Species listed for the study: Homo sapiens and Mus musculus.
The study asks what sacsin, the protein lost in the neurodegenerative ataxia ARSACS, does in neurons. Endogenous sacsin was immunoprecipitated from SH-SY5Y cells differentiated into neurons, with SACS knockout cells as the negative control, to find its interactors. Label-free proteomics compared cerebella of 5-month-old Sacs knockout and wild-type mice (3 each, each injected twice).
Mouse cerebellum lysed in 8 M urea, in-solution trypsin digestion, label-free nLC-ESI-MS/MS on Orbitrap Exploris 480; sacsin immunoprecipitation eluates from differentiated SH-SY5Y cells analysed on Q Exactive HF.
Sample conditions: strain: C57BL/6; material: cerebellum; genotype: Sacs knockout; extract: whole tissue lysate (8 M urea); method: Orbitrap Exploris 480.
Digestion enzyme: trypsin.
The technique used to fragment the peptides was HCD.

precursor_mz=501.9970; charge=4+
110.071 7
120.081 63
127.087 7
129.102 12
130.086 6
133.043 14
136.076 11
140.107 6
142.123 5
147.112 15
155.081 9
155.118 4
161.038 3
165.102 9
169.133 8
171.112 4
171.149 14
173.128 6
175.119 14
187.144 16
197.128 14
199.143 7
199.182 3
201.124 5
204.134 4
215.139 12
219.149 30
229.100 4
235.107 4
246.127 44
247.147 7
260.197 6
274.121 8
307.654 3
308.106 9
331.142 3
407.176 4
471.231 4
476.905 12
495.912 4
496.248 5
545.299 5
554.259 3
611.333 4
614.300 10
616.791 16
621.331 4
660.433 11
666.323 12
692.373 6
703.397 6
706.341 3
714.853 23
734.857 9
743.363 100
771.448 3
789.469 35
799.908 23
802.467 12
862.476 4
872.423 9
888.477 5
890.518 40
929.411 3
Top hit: VFC[+57.0215]IGPVFRAEDSNTHR
Estimated confidence: 99%
Competing matches: none
Modified residues: carbamidomethylation on C3
Molecular formula: C87H133N27O26S
Monoisotopic mass: 2003.9636 Da
Matched intensity: 61%
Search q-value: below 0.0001
Source protein: Aspartate--tRNA ligase, cytoplasmic (Dars1, Q922B2)
Precursor neutral mass: 2003.959 Da
What each peak is: y13(2+) = 743.363, immonium F = 120.081, C[+57.0215]I-CO internal = 246.127, a2 = 219.149, y14(2+) = 799.908, y12(2+) = 714.853, y10(2+) = 616.791, immonium C(cam) = 133.043, PV internal = 197.128, y1 = 175.119, y11(2+) = 666.323, y12(3+) = 476.905, y5 = 614.300, y13-NH3(2+) = 734.857, FC[+57.0215] internal = 308.106, GP internal = 155.081, C[+57.0215]I internal = 274.121, PV-CO internal = 169.133, immonium H = 110.071, GP-CO internal = 127.087, b2 = 247.147, y13(3+) iso1 = 496.248, b3 = 407.176, y13(3+) = 495.912, IG internal = 171.112, y12-NH3(2+) = 706.341, y8 = 929.411, C[+57.0215]IG internal = 331.142, y5(2+) = 307.654